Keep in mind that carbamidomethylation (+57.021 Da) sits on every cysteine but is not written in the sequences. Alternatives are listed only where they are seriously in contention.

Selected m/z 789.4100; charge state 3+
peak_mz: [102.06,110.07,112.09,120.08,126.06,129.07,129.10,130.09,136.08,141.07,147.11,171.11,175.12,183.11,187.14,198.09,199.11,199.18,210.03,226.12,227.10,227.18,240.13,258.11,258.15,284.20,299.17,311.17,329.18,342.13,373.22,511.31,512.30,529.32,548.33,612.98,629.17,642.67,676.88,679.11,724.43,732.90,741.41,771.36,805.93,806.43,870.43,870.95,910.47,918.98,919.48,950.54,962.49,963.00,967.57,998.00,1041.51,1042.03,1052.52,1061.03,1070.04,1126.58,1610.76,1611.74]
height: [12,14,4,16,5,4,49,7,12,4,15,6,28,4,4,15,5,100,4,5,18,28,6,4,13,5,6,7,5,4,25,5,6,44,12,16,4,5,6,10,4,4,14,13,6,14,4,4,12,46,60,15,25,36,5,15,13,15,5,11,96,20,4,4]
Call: ILGSASPEEEQEKPILDRPTR via the M+1 peak
Conf.: 90%
Modified residues: none
Elemental formula: C101H169N29O36
Calculated monoisotopic mass: 2364.2285 Da
Explained intensity: 72%
Bond coverage: 13 of 20
From protein: SUZ RNA-binding domain-containing (SZRD1, Q7Z422)
Protein positions: 102-122
Protein's organism: Homo sapiens
Residues whose order the peaks leave open: S6-E8, Q11-E12, P14-D17, P19-T20
Marked peaks: 175.12 y1 | 373.22 y3 | 529.32 y4 | 967.57 y8 | 548.33 y9 2+ | 676.88 y11 2+ | 741.41 y12 2+ | 805.93 y13 2+ | 962.49 y16 2+ | 998.00 y17 2+ | 1070.04 y19 2+ | 1126.58 y20 2+ | 227.18 b2 | 284.20 b3 | 918.98 b17 2+ | 511.31 y4-H2O | 512.30 y4-NH3 | 950.54 y8-NH3 | 732.90 y12-NH3 2+ | 1061.03 y19-H2O 2+ | 910.47 b17-NH3 2+ | 199.18 a2 | 171.11 int LG | 199.11 int PT | 227.10 int PE | 240.13 int EK-H2O | 258.11 int EQ | 258.15 int EK | 329.18 int LGSA | 102.06 E immonium | 112.09 R-NH3 immonium | 806.43 y13 2+ iso1 | 919.48 b17 2+ iso1 | 963.00 y16 2+ iso1

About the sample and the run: The sample was obtained from Homo sapiens. Sample conditions: material: peripheral blood mononuclear cells; treatment: untreated control; extract: cytoplasmic proteins; method: LC-MS/MS, Q Exactive. Enzyme: trypsin. Dissociation method: HCD.